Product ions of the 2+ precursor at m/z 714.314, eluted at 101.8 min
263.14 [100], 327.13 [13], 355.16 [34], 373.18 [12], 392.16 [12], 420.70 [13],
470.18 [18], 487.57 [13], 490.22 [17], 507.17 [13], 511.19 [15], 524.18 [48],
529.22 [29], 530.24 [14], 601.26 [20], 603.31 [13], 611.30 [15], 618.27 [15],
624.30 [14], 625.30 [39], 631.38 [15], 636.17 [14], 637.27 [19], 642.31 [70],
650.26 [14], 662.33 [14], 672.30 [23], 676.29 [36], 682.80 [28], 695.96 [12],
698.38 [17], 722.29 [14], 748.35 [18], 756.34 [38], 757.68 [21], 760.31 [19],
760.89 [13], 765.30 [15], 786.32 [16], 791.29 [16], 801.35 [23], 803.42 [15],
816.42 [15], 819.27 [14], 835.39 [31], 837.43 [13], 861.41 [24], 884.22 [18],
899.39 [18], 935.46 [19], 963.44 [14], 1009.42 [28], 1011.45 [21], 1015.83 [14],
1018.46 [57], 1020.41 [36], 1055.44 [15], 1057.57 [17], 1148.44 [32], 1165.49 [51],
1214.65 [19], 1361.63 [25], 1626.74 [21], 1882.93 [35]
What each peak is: 263.14 -> y2, 642.31 -> b6, 1018.46 -> b9, 1165.49 -> b10, 524.18 -> int NFDM(ox), 756.34 -> b7, 1148.44 -> b10-NH3, 835.39 -> y7-CH4SO, 529.22 -> b5, 899.39 -> y7, 786.32 -> y6, 624.30 -> b6-H2O, 392.16 -> y3-H2O
ID: EGDVQLNFDM(ox)PF, 50%
Precursor neutral mass: 1426.613 Da

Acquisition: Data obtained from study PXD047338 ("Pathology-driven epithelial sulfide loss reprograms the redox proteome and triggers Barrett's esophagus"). Organism of origin: Homo sapiens. Sample conditions: material: esophageal biopsy. Enzymatic digestion was performed using trypsin. For these measurements the instrument was timsTOF Pro 2.